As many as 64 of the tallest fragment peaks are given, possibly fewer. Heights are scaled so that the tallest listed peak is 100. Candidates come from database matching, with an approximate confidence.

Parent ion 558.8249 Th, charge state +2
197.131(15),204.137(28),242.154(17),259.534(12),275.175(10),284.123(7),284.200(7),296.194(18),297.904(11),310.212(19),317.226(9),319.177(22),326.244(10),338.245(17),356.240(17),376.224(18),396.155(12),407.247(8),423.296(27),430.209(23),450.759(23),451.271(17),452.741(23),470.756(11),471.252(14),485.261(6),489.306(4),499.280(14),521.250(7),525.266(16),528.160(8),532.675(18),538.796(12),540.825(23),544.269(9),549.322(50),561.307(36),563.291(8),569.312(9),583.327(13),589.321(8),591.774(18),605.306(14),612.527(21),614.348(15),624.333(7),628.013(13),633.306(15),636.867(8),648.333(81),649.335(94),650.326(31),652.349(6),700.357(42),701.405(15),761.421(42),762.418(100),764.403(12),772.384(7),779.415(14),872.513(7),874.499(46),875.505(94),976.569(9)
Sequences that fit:
1) AAVLLC(cam)LTAGK (0.99)
PTMs: carbamidomethylation on C6
Chemical formula: C49H89N13O14S
Calculated monoisotopic mass: 1115.6373 Da
Precursor error: -1.8 ppm
Intensity explained: 28%
Bonds covered: 7 of 10
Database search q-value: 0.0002
Precursor neutral mass: 1115.635 Da
Order not fixed by the main ion series: A1-V3, G10-K11
Fragment matches:
197.131(15) = unassigned,204.137(28) = y2,242.154(17) = b3,259.534(12) = unassigned,275.175(10) = y3,284.123(7) = unassigned,284.200(7) = AVL internal,296.194(18) = unassigned,297.904(11) = unassigned,310.212(19) = unassigned,317.226(9) = unassigned,319.177(22) = unassigned,326.244(10) = VLL internal,338.245(17) = unassigned,356.240(17) = unassigned,376.224(18) = y4,396.155(12) = unassigned,407.247(8) = unassigned,423.296(27) = unassigned,430.209(23) = unassigned,450.759(23) = unassigned,451.271(17) = unassigned,452.741(23) = unassigned,470.756(11) = unassigned,471.252(14) = unassigned,485.261(6) = unassigned,489.306(4) = y5,499.280(14) = unassigned,521.250(7) = unassigned,525.266(16) = unassigned,528.160(8) = unassigned,532.675(18) = unassigned,538.796(12) = unassigned,540.825(23) = unassigned,544.269(9) = unassigned,549.322(50) = unassigned,561.307(36) = unassigned,563.291(8) = unassigned,569.312(9) = unassigned,583.327(13) = unassigned,589.321(8) = unassigned,591.774(18) = unassigned,605.306(14) = unassigned,612.527(21) = unassigned,614.348(15) = unassigned,624.333(7) = unassigned,628.013(13) = unassigned,633.306(15) = unassigned,636.867(8) = unassigned,648.333(81) = unassigned,649.335(94) = y6,650.326(31) = unassigned,652.349(6) = unassigned,700.357(42) = unassigned,701.405(15) = unassigned,761.421(42) = unassigned,762.418(100) = y7,764.403(12) = unassigned,772.384(7) = unassigned,779.415(14) = unassigned,872.513(7) = unassigned,874.499(46) = unassigned,875.505(94) = y8,976.569(9) = unassigned
Apparently also in the isolation window: QLLLSLEGSR [z=2] - 319.177 y3 | 561.307 y5 | 648.333 y6 | 761.421 y7

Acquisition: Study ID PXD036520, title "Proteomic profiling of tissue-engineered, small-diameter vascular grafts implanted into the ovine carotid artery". Material from Ovis aries was analysed. Peptides were generated by digestion with trypsin. Spectrometer: timsTOF Pro.